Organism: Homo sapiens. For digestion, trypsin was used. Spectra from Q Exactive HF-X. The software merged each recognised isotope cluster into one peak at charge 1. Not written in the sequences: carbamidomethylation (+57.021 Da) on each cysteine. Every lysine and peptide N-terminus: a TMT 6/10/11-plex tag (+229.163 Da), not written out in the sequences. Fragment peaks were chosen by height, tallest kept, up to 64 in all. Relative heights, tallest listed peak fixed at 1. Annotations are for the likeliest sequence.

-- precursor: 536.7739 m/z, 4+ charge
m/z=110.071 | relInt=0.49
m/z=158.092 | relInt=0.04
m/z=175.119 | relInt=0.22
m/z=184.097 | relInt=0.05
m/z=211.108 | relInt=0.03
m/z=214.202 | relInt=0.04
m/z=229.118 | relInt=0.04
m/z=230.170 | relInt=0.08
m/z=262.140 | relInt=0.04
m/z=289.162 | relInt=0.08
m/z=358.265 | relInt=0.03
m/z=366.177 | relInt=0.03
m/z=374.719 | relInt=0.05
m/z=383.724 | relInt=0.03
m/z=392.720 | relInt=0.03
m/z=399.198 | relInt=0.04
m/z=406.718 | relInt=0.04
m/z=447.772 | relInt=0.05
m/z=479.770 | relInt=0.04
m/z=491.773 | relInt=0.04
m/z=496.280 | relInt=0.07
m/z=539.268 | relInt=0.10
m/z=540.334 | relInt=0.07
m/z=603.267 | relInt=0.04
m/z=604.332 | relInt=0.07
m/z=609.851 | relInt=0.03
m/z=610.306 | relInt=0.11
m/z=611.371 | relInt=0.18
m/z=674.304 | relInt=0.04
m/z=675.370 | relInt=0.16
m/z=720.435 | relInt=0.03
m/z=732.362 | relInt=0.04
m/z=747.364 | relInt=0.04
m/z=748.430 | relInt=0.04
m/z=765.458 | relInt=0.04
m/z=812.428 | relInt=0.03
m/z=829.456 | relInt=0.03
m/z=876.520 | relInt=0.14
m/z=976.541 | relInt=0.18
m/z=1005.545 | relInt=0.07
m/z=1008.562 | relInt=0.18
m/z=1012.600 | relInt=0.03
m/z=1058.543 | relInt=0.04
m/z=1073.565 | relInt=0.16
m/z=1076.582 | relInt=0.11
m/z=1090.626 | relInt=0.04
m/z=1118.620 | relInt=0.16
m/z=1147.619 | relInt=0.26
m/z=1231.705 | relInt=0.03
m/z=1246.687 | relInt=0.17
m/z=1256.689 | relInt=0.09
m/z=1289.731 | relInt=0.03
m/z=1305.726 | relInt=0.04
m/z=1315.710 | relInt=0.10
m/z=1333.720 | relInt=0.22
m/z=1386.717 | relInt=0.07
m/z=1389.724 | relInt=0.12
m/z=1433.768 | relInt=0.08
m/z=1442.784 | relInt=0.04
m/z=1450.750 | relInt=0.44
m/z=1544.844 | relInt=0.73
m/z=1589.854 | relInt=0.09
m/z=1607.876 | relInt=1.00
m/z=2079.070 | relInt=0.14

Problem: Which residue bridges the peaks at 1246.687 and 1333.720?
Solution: Here the gap is 87.033, a match for serine (S) with its residue mass of 87.032.

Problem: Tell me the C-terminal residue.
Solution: Arginine, i.e. R.

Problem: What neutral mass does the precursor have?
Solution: 2143.066 Da [(m/z − 1.00728) × 4].

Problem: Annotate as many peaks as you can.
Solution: 175.119 -> y1+, 603.267 -> y5+, 674.304 -> y6+, 1005.545 -> b4+, 1076.582 -> b5+, 1147.619 -> b6+, 1246.687 -> b7+, 1333.720 -> b8+, 158.092 -> y1-NH3+, 539.268 -> y5-CH4SO+, 610.306 -> y6-CH4SO+, 747.364 -> y7-CH4SO+, 1315.710 -> b8-H2O+, 1305.726 -> a8+, 110.071 -> immonium H, 230.170 -> whole tag

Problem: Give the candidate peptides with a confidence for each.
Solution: ECKEAAVSHAGSM[Oxidation]HR
Assignment confidence: very strong, 99%